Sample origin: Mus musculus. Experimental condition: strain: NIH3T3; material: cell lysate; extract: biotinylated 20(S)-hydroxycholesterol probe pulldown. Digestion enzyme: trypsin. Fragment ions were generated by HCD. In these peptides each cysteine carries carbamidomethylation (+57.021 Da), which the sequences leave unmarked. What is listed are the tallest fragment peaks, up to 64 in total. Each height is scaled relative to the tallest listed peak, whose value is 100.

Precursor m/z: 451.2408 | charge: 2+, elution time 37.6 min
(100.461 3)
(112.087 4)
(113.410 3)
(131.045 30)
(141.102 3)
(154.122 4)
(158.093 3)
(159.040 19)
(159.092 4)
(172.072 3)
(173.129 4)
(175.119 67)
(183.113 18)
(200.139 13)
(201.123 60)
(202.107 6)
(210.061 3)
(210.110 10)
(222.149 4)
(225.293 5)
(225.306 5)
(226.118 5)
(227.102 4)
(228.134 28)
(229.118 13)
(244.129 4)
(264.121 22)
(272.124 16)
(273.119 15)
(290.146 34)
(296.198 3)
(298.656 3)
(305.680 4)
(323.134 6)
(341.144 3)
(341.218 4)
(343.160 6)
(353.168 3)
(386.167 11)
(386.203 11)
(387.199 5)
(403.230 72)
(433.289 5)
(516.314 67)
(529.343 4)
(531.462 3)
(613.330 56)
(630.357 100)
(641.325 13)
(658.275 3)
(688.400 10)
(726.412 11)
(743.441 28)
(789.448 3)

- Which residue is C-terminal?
  It is arginine (R).

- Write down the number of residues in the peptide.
  It contains 7 residues.

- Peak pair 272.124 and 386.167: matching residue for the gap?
  Measured gap 114.043 versus residue mass 114.043: a match to asparagine (N).

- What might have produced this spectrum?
  (carb)-DLNLLDR
Posterior probability: 90%
Runners-up: none in contention

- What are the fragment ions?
  175.119 y1, 290.146 y2, 403.230 y3, 516.314 y4, 630.357 y5, 743.441 y6, 159.040 b1, 272.124 b2, 386.167 b3, 158.093 y1-NH3, 273.119 y2-NH3, 386.203 y3-NH3, 613.330 y5-NH3, 726.412 y6-NH3, 131.045 a1, 244.129 a2, 200.139 LN-CO internal, 201.123 LD-CO internal, 228.134 LN internal, 229.118 LD internal, 341.218 LNL internal, 112.087 imm(R-NH3)

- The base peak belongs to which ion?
  m/z 630.357: y5, the last 5 residues (NLLDR), charge 1+.

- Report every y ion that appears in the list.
  y1, y2, y3, y4, y5 and y6.

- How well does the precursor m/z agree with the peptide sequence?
  +0.6 ppm, based on a calculated m/z of 451.2405.

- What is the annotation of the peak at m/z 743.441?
  m/z 743.441: y6, the last 6 residues (LNLLDR), charge 1+.